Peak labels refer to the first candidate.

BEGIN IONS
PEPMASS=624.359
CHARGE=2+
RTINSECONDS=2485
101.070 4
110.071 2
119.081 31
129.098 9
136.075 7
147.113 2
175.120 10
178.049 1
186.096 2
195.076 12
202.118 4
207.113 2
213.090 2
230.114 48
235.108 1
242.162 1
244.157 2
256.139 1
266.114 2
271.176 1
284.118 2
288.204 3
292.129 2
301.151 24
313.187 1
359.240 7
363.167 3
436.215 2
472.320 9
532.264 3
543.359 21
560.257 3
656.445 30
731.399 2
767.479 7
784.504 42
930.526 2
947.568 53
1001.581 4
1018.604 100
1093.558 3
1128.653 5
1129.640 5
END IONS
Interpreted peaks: 175.120: y1 | 288.204: y2 | 359.240: y3 | 472.320: y4 | 543.359: y5 | 656.445: y6 | 784.504: y7 | 947.568: y8 | 1018.604: y9 | 230.114: b2 | 301.151: b3 | 271.176: y2-NH3 | 767.479: y7-NH3 | 1001.581: y9-NH3 | 1129.640: y10-NH3 | 213.090: b2-NH3 | 202.118: a2 | 207.113: int(AY-CO) | 235.108: int(AY) | 292.129: int(YQ) | 313.187: int(QLA) | 363.167: int(QAY) | 101.070: imm(Q) | 136.075: imm(Y)
Peptide matches: {"TQAYQLALAIR": "99%"}
PTMs: none | Molecular formula: C56H94N16O16 | Intensity explained: 82% | Backbone bonds with an ion: 9 of 10 | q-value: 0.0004 | Observed mass: 1246.703 Da | Order not shown by the fragments: T1-Q2

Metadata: Digestion protease: trypsin.